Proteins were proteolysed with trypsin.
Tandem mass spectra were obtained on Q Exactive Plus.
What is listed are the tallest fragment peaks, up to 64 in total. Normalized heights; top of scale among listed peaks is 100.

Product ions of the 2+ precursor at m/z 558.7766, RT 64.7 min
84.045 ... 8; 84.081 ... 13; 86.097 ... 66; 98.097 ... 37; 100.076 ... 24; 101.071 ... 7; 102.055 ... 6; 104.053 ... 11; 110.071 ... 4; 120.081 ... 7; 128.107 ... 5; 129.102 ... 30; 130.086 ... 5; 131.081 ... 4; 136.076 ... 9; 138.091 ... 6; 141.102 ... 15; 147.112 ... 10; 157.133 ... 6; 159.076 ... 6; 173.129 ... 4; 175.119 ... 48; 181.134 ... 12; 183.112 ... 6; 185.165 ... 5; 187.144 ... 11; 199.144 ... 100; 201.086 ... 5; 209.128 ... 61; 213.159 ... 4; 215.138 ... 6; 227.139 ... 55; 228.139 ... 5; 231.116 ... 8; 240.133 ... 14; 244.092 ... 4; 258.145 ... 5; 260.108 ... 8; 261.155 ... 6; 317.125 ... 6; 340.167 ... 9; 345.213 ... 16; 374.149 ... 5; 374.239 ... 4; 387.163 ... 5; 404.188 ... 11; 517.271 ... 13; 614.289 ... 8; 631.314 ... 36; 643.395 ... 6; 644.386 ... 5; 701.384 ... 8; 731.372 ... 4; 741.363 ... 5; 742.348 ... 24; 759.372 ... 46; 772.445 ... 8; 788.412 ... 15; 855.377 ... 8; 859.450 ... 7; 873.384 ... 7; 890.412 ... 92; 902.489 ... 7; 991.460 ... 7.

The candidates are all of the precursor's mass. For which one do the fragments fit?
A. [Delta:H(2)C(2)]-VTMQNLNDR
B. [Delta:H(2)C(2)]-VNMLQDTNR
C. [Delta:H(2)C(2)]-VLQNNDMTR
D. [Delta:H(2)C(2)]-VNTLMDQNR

A, [Delta:H(2)C(2)]-VTMQNLNDR. Ion types: b and y; matched: 8 for A, 3 for B, 2 for C and 3 for D.

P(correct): 85%
Assigned peaks: 175.119 = y1 +R; 404.188 = y3 +ND; 517.271 = y4 +L; 631.314 = y5 +N; 759.372 = y6 +Q; 890.412 = y7 +M; 991.460 = y8 +T; 227.139 = b2 +[Delta:H(2)C(2)]-VT; 387.163 = y3-NH3; 614.289 = y5-NH3; 741.363 = y6-H2O; 742.348 = y6-NH3; 873.384 = y7-NH3; 209.128 = b2-H2O; 340.167 = b3-H2O; 98.097 = a1; 199.144 = a2; 260.108 = internal-MQ; 374.149 = internal-MQN; 84.045 = Q-NH3 immonium; 86.097 = L/I immonium; 101.071 = Q immonium; 104.053 = M immonium